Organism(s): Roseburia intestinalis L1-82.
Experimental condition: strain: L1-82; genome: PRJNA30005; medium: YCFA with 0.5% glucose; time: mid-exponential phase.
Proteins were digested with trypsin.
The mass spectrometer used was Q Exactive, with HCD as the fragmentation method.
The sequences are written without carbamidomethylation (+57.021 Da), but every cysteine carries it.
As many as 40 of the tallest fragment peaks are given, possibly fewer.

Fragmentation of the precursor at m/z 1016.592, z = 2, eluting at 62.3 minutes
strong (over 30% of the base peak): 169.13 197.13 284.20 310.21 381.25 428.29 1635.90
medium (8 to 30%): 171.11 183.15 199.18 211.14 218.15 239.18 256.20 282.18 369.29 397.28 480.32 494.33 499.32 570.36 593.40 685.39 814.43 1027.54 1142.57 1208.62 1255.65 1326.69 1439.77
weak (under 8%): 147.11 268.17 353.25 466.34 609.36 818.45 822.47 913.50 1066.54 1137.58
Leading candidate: IGIIPVIALDNVEDAAPLAK
Posterior probability: 99%
Modifications: none | Formula: C93H158N22O28 | Matched intensity: 88% | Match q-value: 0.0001 | Source protein: 2-dehydro-3-deoxy-phosphogluconate aldolase (eda, C7G665) | Protein positions: 11-30 | Species: Roseburia intestinalis
Assigned peaks: y1+ = 147.11, y2+ = 218.15, y4+ = 428.29, y5+ = 499.32, y6+ = 570.36, y7+ = 685.39, y8+ = 814.43, y9+ = 913.50, y10+ = 1027.54, y11+ = 1142.57, y12+ = 1255.65, y13+ = 1326.69, y14+ = 1439.77, y16+ = 1635.90, y16++ = 818.45, b2+ = 171.11, b3+ = 284.20, b4+ = 397.28, b5+ = 494.33, b6+ = 593.40, a3+ = 256.20, a4+ = 369.29, a5+ = 466.34, internal PV-CO = 169.13, internal IP-CO = 183.15, internal PV = 197.13, internal IP = 211.14, internal APL = 282.18, internal IPV = 310.21, internal GIIP = 381.25, internal PVIALD = 609.36